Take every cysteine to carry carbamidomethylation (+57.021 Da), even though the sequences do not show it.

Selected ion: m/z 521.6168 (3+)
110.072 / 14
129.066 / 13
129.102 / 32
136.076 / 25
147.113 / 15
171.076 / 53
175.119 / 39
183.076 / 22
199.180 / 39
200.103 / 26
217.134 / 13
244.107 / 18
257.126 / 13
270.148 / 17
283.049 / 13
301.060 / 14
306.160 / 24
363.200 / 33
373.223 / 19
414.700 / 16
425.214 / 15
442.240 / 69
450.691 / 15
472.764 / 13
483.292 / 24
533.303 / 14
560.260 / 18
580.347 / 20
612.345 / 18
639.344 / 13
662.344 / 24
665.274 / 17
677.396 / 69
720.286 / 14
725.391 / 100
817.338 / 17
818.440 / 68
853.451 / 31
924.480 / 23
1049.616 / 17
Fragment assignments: y1-H2O+ (129.102), y1+ (147.113), b2-NH3+ (183.076), b2+ (200.103), b3+ (257.126), y5+ (483.292), y6+ (580.347), y7+ (677.396), y10+ (1049.616)
Assignment: AQGWAPFKPPPPAAK (confidence 90%)
Modified residues: none
Formula: C76H111N19O17
Error: -7.6 ppm
Matched intensity: 22%
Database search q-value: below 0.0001
Protein: Copine-1 (CPNE1, Q08DB4)
Residues: 515-529
Protein's organism: Bos taurus

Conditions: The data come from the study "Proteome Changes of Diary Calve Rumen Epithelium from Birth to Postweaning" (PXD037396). The origin of the sample is Bos taurus. Experimental condition: strain: Holstein; material: rumen epithelium. The peptides result from digestion with trypsin. These are HCD spectra acquired on Q Exactive HF.